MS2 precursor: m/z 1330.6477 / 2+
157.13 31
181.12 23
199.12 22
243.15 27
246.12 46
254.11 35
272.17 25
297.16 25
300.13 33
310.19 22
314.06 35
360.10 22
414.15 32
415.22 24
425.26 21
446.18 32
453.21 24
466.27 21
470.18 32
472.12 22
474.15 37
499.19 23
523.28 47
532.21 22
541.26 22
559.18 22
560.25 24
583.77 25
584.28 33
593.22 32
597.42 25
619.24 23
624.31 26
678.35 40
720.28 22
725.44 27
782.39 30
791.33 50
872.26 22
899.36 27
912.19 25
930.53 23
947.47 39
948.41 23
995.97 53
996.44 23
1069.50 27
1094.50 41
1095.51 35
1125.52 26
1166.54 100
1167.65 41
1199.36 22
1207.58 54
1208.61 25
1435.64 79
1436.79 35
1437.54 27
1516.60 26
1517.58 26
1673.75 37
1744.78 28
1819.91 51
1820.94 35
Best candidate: LEATQQPGYGVGHDLFGVMWLDAR [0.90]
PTMs: none
Chemical formula: C120H178N32O35S
Calculated monoisotopic mass: 2659.2853 Da
Bond coverage: 11 of 23
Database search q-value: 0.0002
Source protein: Methyltransferase type 12 (Tery_1776, Q114N9)
Residues: 362-385
Annotated peaks:
157.13 31 y1-H2O
181.12 23 ?
199.12 22 ?
243.15 27 b2
246.12 46 y2
254.11 35 ?
272.17 25 ?
297.16 25 ?
300.13 33 ?
310.19 22 ?
314.06 35 b3
360.10 22 ?
414.15 32 ?
415.22 24 b4
425.26 21 ?
446.18 32 ?
453.21 24 ?
466.27 21 ?
470.18 32 ?
472.12 22 ?
474.15 37 y4
499.19 23 ?
523.28 47 ?
532.21 22 ?
541.26 22 ?
559.18 22 ?
560.25 24 ?
583.77 25 ?
584.28 33 ?
593.22 32 ?
597.42 25 ?
619.24 23 ?
624.31 26 ?
678.35 40 ?
720.28 22 ?
725.44 27 ?
782.39 30 ?
791.33 50 y6
872.26 22 ?
899.36 27 ?
912.19 25 ?
930.53 23 ?
947.47 39 y8
948.41 23 y8 M+1
995.97 53 y18 2+
996.44 23 ?
1069.50 27 ?
1094.50 41 y9
1095.51 35 y9 M+1
1125.52 26 ?
1166.54 100 ?
1167.65 41 ?
1199.36 22 ?
1207.58 54 y10
1208.61 25 y10 M+1
1435.64 79 b14-H2O
1436.79 35 b14-H2O M+1
1437.54 27 ?
1516.60 26 y13
1517.58 26 y13 M+1
1673.75 37 ?
1744.78 28 ?
1819.91 51 ?
1820.94 35 ?

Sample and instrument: Source species: Trichodesmium erythraeum IMS101. Experimental condition: strain: IMS101. Cleavage enzyme: trypsin. Mass spectrometer used: Orbitrap Fusion. The fragment scans are low resolution (about ±0.5 m/z).